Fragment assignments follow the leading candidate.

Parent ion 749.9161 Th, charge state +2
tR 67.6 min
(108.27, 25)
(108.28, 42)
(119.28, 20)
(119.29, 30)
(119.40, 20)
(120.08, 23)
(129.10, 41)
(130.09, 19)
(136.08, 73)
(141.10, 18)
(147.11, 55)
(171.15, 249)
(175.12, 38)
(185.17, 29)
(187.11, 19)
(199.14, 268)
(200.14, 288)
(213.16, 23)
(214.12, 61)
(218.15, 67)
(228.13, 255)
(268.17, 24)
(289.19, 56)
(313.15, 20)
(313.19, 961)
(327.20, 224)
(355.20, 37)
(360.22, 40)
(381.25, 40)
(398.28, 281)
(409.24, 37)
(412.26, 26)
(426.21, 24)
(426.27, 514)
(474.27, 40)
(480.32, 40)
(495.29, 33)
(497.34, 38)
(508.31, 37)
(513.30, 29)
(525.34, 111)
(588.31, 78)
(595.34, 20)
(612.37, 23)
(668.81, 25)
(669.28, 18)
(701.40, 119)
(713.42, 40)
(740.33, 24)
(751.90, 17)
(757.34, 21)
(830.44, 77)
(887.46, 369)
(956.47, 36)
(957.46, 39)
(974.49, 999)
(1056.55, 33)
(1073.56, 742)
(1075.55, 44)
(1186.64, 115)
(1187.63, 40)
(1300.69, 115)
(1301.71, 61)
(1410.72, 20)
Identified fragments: 147.11 = y1+, 218.15 = y2+, 289.19 = y3+, 360.22 = y4+, 474.27 = y5+, 588.31 = y6+, 701.40 = y7+, 830.44 = y8+, 887.46 = y9+, 974.49 = y10+, 1073.56 = y11+, 1186.64 = y12+, 1300.69 = y13+, 199.14 = b2+, 313.19 = b3+, 426.27 = b4+, 525.34 = b5+, 612.37 = b6+, 129.10 = y1-H2O+, 130.09 = y1-NH3+, 200.14 = y2-H2O+, 956.47 = y10-H2O+, 957.46 = y10-NH3+, 409.24 = b4-NH3+, 508.31 = b5-NH3+, 595.34 = b6-NH3+, 171.15 = a2+, 398.28 = a4+, 497.34 = a5+, 185.17 = IV-CO internal, 187.11 = VS internal, 213.16 = IV internal, 214.12 = VN internal, 228.13 = NI internal, 327.20 = VNI internal
Ranking:
* VVNIVSGELNNAAAK, 99%
PTMs: none
Formula: C64H111N19O22
Calculated monoisotopic mass: 1497.8151 Da
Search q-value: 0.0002
Precursor neutral mass: 1497.818 Da
Residues the ladder does not order: none

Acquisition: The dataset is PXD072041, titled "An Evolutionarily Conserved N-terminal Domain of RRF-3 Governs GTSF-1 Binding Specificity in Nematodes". The study's record names Caenorhabditis briggsae and Pristionchus pacificus. Sample details: material: whole animals (gravid adults); genotype: wild type; treatment: IgG control (rabbit IgG); time: adult; extract: immunoprecipitation. Enzyme: trypsin. Measured on Q Exactive Plus (HCD).